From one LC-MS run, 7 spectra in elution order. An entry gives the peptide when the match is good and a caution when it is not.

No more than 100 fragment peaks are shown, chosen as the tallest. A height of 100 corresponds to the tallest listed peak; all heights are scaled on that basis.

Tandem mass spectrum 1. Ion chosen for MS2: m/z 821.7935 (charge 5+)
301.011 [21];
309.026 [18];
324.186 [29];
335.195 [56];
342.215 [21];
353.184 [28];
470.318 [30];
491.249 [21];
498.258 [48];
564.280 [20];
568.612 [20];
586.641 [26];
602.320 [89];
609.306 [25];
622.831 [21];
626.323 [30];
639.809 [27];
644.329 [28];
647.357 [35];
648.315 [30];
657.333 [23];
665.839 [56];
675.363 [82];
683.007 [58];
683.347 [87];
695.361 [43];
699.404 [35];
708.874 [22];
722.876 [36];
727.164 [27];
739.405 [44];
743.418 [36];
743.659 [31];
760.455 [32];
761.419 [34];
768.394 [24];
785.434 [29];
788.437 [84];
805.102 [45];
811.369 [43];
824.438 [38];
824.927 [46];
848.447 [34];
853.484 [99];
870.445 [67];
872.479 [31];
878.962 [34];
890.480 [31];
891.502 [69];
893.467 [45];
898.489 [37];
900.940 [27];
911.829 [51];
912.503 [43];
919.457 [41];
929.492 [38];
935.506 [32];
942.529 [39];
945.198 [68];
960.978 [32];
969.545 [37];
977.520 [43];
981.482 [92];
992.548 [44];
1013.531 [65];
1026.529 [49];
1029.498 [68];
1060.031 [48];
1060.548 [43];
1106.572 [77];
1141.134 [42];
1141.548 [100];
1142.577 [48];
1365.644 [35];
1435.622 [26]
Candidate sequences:
1. AGRQYVIFGNHSLFGHFDWANTGYSHDGVMLQYSTK isolated at M+1 [80%]
2. AGRQYVIFGNHSLFGHFDWAN(+0.98)TGYSHDGVMLQYSTK [10%]
Protein: Alginate export domain-containing protein (NITMOv2_4425, A0A0K2GIM6)
Precursor neutral mass: 4103.931 Da (M+1 peak)
Matched peaks for the leading candidate: y3+ at 335.195, y4+ at 498.258, y5+ at 626.323, y11++ at 639.809, b12-NH3++ at 657.333, b12++ at 665.839, b6+ at 675.363, b18+++ at 683.007, b18+++ 13C at 683.347, y6+ at 739.405, a7+ at 760.455, b7+ at 788.437, b15++ at 824.438, y7+ at 870.445, b8+ at 935.506, b9+ at 992.548, y9+ at 1026.529, b10+ at 1106.572, y10+ at 1141.548, y12+ at 1365.644

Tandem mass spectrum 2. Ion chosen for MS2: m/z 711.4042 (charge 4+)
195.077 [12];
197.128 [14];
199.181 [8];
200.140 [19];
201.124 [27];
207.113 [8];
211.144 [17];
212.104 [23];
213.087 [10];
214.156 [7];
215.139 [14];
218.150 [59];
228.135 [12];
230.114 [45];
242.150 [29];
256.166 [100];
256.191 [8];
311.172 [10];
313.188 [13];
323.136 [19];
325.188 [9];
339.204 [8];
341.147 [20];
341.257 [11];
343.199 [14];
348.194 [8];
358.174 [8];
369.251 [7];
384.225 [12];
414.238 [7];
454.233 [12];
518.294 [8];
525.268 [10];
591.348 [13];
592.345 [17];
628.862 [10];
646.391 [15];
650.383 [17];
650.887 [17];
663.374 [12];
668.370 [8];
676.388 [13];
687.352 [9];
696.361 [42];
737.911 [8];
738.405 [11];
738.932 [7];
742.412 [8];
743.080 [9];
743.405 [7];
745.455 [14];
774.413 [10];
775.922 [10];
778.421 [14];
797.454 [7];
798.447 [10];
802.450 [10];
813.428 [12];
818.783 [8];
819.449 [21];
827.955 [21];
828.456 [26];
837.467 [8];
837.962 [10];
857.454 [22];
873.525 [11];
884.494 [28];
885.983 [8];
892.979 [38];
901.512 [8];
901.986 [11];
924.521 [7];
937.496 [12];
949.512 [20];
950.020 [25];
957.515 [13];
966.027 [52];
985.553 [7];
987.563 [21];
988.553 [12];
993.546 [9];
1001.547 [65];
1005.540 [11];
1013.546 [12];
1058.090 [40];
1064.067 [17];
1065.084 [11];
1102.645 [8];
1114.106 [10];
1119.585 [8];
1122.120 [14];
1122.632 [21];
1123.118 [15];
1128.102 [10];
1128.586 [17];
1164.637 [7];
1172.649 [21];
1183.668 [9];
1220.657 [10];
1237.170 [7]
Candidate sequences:
1. LAALQTQLAYLVNQNRALGRELADAK isolated at M+2 [90%]
Intensity explained: 41%
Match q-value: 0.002
Protein: Uncharacterized protein (NITMOv2_2039, A0A0K2GBX7)
Precursor neutral mass: 2841.588 Da (M+2 peak)
Stretches of unproven order: L1-A3, N13-G19, R20-D24, A25-K26
Matched peaks: y2-H2O+ at 200.140, y2-NH3+ at 201.124, y2+ at 218.150, int ALG at 242.150, b3+ at 256.166, int ALQ at 313.188, int LQT-H2O at 325.188, a4+ at 341.257, int LQT at 343.199, int LAY at 348.194, int QTQ at 358.174, b4+ at 369.251, int AALQ at 384.225, int ALQT at 414.238, y11-H2O++ at 591.348, y14++ at 778.421, y7+ at 802.450, y15-NH3++ at 819.449, y15++ at 827.955, y15++ 13C at 828.456, y16++ at 884.494, y17-NH3++ at 957.515, y17++ at 966.027, y18++ at 1001.547, y19++ at 1058.090, y20++ at 1122.120, y21++ at 1172.649

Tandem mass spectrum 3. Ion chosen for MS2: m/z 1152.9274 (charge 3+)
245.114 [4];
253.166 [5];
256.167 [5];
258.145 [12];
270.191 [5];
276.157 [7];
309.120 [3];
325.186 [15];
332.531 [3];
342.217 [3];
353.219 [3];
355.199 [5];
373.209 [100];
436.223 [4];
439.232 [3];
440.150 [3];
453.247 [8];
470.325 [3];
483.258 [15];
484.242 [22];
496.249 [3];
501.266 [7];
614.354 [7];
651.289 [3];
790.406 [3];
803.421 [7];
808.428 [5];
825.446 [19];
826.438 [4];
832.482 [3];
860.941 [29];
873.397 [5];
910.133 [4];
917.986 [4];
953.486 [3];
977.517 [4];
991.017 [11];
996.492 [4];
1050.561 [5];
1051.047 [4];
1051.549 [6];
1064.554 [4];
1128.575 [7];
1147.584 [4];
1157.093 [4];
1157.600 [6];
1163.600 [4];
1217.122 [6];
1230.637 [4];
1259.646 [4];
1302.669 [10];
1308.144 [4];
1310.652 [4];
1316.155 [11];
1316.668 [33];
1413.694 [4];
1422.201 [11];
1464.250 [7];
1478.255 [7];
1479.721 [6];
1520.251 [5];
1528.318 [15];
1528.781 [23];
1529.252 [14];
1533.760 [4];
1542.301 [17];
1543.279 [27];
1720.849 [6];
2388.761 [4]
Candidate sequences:
1. LRASYGTGFRAPTLNDLFFQGFGNPNLQPEK isolated at M+1 [90%]
Intensity explained: 65%
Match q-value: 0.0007
Protein: Putative Vitamin B12 transporter BtuB (NITMOv2_1830, A0A0K2GBC1)
Precursor neutral mass: 3455.760 Da (M+1 peak)
Stretches of unproven order: L1-R2, A3-F9, R10-N15, L17-F18, G23-N24, P25-N26, E30-K31
Matched peaks: b2-NH3+ at 253.166, y2-H2O+ at 258.145, b2+ at 270.191, y2+ at 276.157, int PNL at 325.186, y3-H2O+ at 355.199, y3+ at 373.209, int NPNL at 439.232, int PNLQ at 453.247, y4-H2O+ at 483.258, y4-NH3+ at 484.242, y4+ at 501.266, y5+ at 614.354, b15++ at 803.421, y7-NH3+ at 808.428, y7+ at 825.446, b16++ at 860.941, b9+ at 953.486, b18++ at 991.017, y9+ at 996.492, b19++ at 1064.554, b20++ at 1128.575, b21++ at 1157.093, b21++ 13C at 1157.600, b11-NH3+ at 1163.600, b22++ at 1230.637, b12-H2O+ at 1259.646, y12-H2O+ at 1310.652, b24++ at 1316.155, y23-H2O++ at 1316.668, b27++ at 1478.255, b28-NH3++ at 1533.760, b28++ at 1542.301, b16+ at 1720.849

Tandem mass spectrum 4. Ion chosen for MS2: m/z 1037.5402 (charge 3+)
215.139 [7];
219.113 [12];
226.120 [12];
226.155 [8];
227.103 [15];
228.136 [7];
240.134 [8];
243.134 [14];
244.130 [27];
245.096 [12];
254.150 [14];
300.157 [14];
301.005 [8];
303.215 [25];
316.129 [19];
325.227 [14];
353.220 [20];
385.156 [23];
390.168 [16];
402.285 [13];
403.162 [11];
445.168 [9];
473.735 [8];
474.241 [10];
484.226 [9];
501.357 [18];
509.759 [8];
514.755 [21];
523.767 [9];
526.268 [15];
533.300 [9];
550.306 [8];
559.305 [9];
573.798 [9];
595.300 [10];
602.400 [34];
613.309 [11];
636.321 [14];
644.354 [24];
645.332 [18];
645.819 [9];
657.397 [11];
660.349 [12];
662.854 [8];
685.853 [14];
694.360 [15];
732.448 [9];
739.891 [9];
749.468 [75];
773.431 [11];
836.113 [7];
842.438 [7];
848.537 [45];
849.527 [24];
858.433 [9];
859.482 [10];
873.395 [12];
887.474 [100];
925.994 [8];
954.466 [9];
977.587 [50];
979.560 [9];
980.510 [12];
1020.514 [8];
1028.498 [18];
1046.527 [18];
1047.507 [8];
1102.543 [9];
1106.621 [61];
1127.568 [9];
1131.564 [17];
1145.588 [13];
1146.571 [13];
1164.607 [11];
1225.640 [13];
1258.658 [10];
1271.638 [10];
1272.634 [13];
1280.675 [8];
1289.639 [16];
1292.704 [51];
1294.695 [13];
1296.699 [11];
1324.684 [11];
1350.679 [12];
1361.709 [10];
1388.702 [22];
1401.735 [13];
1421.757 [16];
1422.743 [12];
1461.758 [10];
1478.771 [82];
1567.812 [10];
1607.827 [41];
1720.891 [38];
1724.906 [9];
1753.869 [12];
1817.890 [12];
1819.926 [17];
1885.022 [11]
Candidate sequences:
1. SGVPYRLNPM(+15.99)GTVLEGEWEEVFTVVRK isolated at M+2 [99%]
Intensity explained: 60%
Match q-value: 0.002
Protein: Thiamine-binding protein domain-containing protein (NITMOv2_1746, A0A0K2GB19)
Precursor neutral mass: 3109.599 Da (M+2 peak)
Stretches of unproven order: S1-V3, P4-R6, P9-M10, G11-T12, R26-K27
Matched peaks: int LE-CO at 215.139, b3-H2O+ at 226.120, int LN at 228.136, int LE at 243.134, b3+ at 244.130, int PM(+15.99) at 245.096, int GVP at 254.150, int LEG at 300.157, y2+ at 303.215, int EW at 316.129, y3+ at 402.285, y4+ at 501.357, y5+ at 602.400, b12-H2O++ at 636.321, int PYRLN at 644.354, b12++ at 645.332, b6+ at 660.349, b13-H2O++ at 685.853, y6-NH3+ at 732.448, y12++ at 739.891, y6+ at 749.468, b7+ at 773.431, y7+ at 848.537, a8+ at 859.482, b8+ at 887.474, y8+ at 977.587, y17-H2O++ at 980.510, y19-H2O++ at 1102.543, y9+ at 1106.621, b10+ at 1131.564, b12-CH4SO+ at 1225.640, b12-H2O+ at 1271.638, b12-H2O+ 13C at 1272.634, b12+ at 1289.639, y10+ at 1292.704, b13+ at 1388.702, y11+ at 1421.757, y12-NH3+ at 1461.758, y12+ at 1478.771, y13+ at 1607.827, y14+ at 1720.891

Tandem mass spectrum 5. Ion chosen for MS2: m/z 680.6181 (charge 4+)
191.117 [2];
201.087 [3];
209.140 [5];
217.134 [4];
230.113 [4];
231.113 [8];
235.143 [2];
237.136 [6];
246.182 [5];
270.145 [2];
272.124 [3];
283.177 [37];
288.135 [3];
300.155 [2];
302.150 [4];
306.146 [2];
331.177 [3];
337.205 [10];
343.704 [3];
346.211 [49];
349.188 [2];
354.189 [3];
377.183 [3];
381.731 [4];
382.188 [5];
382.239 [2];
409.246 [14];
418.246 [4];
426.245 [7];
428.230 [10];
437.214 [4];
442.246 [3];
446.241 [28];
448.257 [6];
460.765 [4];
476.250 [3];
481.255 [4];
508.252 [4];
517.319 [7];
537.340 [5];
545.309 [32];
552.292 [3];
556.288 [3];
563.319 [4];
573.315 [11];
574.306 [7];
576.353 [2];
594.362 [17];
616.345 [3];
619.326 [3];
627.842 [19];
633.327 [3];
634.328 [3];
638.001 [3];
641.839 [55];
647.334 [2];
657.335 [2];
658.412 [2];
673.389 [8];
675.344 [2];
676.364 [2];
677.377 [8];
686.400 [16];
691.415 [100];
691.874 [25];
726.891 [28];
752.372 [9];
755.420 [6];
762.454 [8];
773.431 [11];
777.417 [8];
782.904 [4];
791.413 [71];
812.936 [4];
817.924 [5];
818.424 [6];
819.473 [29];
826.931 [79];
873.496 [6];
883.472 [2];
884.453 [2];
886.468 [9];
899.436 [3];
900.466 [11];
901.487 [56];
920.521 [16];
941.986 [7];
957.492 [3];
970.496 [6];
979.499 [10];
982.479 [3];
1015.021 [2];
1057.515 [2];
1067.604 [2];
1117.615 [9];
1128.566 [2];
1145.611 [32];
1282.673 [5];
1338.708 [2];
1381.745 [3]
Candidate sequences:
1. (+27.99)-IQRFLSQPFHVAEAFTGAPGKYVK [85%]
Intensity explained: 83%
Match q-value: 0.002
Protein: ATP synthase subunit beta (atpD, A0A0K2G7Z8)
Precursor neutral mass: 2718.443 Da
Stretches of unproven order: I1-Q2, P8-F9, V23-K24
Matched peaks: int AE at 201.087, int HV-CO at 209.140, int TGA at 230.113, int HV at 237.136, y2+ at 246.182, b2+ at 270.145, int AEA at 272.124, int PGK at 283.177, int FTG-H2O at 288.135, int VAE at 300.155, int FTG at 306.146, b5++ at 343.704, y6++ at 346.211, int GKY at 349.188, int AFTG at 377.183, y7++ at 381.731, int PFH at 382.188, y3+ at 409.246, b3+ at 426.245, b10+++ at 428.230, int HVAE at 437.214, b7-H2O++ at 442.246, int PGKY at 446.241, int GKYV at 448.257, y9++ at 460.765, int FLSQ at 476.250, int PFHV at 481.255, y4+ at 537.340, int PGKYV at 545.309, int PFHVA at 552.292, b4-NH3+ at 556.288, b4+ at 573.315, y21++++ at 574.306, y5+ at 594.362, b10-NH3++ at 633.327, b10++ at 641.839, prec-NH3++++ at 676.364, b5+ at 686.400, y6+ at 691.415, b12++ at 726.891, b6-H2O+ at 755.420, y7+ at 762.454, b6+ at 773.431, b13-NH3++ at 782.904, b13++ at 791.413, b14-H2O++ at 817.924, b14-NH3++ at 818.424, y8+ at 819.473, b14++ at 826.931, a7+ at 873.496, b7-H2O+ at 883.472, b15++ at 900.466, b7+ at 901.487, y9+ at 920.521, b16-H2O++ at 941.986, b17-H2O++ at 970.496, b17++ at 979.499, b18++ at 1015.021, a9+ at 1117.615, b9+ at 1145.611, b10+ at 1282.673, y13+ at 1338.708, b11+ at 1381.745

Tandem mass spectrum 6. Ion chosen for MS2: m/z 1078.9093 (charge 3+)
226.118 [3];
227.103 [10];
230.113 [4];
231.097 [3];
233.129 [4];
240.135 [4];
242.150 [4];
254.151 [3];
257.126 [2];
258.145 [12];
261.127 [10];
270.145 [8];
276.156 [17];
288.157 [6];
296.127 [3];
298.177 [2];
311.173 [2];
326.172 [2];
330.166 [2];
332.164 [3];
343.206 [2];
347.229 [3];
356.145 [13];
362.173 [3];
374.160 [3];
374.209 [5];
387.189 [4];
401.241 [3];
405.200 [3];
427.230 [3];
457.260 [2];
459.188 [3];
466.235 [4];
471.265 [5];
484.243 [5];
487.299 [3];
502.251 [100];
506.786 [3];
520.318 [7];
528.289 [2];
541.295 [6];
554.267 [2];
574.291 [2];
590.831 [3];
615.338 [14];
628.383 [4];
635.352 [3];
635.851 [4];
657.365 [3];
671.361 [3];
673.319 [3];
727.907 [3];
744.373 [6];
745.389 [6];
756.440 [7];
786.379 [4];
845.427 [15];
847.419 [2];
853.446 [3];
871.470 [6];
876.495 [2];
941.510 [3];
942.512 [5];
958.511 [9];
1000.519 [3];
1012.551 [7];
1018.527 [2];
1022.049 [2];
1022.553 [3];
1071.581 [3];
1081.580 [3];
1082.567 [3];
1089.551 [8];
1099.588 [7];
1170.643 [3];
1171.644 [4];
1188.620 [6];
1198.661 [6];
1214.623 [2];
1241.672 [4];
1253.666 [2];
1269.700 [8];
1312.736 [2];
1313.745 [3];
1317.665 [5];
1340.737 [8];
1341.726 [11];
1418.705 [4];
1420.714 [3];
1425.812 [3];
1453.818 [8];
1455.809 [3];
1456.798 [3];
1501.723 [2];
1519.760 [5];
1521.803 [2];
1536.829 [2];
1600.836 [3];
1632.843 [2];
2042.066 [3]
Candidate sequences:
1. VSRTALQNAASVAALM(+15.99)LTTEVMITEIPEEK isolated at M+2 [99%]
Intensity explained: 71%
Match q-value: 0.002
Protein: Chaperonin GroEL (groEL, A0A0K2G9S5)
Precursor neutral mass: 3233.706 Da (M+2 peak)
Stretches of unproven order: V1-R3, T4-A5, N8-A9, E29-K30
Matched peaks: int PE at 227.103, int AAS at 230.113, int TE at 231.097, int LQ at 242.150, int NAA at 257.126, b5++ at 258.145, int LM(+15.99) at 261.127, y2+ at 276.156, int TEV at 330.166, int ALM(+15.99) at 332.164, b3+ at 343.206, int PEE at 356.145, int M(+15.99)LT at 362.173, int LM(+15.99)L at 374.209, y3-H2O+ at 387.189, y3+ at 405.200, b4-NH3+ at 427.230, b9++ at 471.265, y4-H2O+ at 484.243, y4+ at 502.251, b10++ at 506.786, b11-H2O++ at 541.295, b12-H2O++ at 590.831, y5+ at 615.338, b6+ at 628.383, b13++ at 635.352, b13++ 13C at 635.851, y6+ at 744.373, b7+ at 756.440, y7+ at 845.427, b8-NH3+ at 853.446, b9+ at 941.510, b9+ 13C at 942.512, y8+ at 958.511, b10+ at 1012.551, b11-H2O+ at 1081.580, b11-NH3+ at 1082.567, y9+ at 1089.551, b11+ at 1099.588, y10+ at 1188.620, b12+ at 1198.661, b13+ at 1269.700, a14+ at 1312.736, a14+ 13C at 1313.745, y11+ at 1317.665, b14+ at 1340.737, y12+ at 1418.705, a15+ at 1425.812, b15+ at 1453.818, y13-H2O+ at 1501.723, y13+ at 1519.760, b16+ at 1600.836, y14+ at 1632.843

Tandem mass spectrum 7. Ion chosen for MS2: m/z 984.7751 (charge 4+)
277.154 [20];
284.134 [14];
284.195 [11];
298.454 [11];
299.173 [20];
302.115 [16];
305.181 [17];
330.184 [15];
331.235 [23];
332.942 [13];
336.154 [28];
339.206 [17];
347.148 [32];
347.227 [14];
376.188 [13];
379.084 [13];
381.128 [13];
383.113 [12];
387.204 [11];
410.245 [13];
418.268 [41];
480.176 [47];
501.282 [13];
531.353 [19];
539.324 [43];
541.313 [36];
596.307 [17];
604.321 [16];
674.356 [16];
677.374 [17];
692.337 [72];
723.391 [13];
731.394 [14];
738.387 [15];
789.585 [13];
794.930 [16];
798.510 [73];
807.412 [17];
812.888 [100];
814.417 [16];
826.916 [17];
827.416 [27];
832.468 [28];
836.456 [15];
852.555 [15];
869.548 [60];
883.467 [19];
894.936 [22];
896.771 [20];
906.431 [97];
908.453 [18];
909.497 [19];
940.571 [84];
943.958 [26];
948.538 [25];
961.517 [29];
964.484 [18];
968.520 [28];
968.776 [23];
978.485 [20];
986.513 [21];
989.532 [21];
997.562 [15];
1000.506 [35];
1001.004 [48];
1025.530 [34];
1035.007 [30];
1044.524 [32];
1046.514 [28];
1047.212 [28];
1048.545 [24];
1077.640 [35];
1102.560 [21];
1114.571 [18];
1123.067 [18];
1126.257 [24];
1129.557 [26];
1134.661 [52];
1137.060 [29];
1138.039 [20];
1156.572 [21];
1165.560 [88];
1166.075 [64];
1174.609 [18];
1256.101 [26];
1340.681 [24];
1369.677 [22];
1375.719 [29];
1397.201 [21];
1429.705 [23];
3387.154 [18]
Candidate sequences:
1. GSRLYDVDGNRYLDYVLSWGPM(+15.99)ILGHAAPAVISAIK isolated at M+2 [90%]
Intensity explained: 43%
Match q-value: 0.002
Protein: Glutamate-1-semialdehyde 2,1-aminomutase (hemL, A0A0K2GJ57)
Precursor neutral mass: 3935.071 Da (M+2 peak)
Stretches of unproven order: G1-D6, G9-D14, Y15-V16, S18-W19, P21-L24, P29-V31, A34-K36
Matched peaks: b3-NH3+ at 284.134, int ILG at 284.195, int GPM(+15.99) at 302.115, y3+ at 331.235, int APAV at 339.206, b7-H2O++ at 387.204, y4+ at 418.268, y5+ at 531.353, y11++ at 539.324, b6+ at 692.337, y8+ at 798.510, b14++ at 812.888, y9+ at 869.548, b8+ at 906.431, y10+ at 940.571, b16++ at 943.958, b17++ at 1000.506, b17++ 13C at 1001.004, b18-H2O++ at 1035.007, y29+++ at 1048.545, y11+ at 1077.640, y12+ at 1134.661, b19++ at 1137.060, b20-H2O++ at 1156.572, b20++ at 1165.560

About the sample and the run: The material is from Nitrospira moscoviensis. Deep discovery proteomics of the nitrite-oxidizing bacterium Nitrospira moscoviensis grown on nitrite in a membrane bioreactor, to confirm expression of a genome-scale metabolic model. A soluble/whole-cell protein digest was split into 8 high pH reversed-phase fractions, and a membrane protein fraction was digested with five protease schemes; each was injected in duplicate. Soluble proteins: bead/sonication lysis, TCA precipitation, urea, DTT/IAM, trypsin, high pH RP fractionation (8 fractions). Membranes: French press, ultracentrifugation, DDM solubilisation, LysC/trypsin/chymotrypsin digests, Oasis HLB. Nano-LC DDA on Q Exactive Plus, duplicate injections. The sample: strain: M-1; genome: NZ_CP011801.1; material: cells; medium: NOB mineral salts medium with nitrite; setting: membrane bioreactor, steady state; extract: membrane protein fraction (DDM solubilised). The proteins underwent trypsin digestion.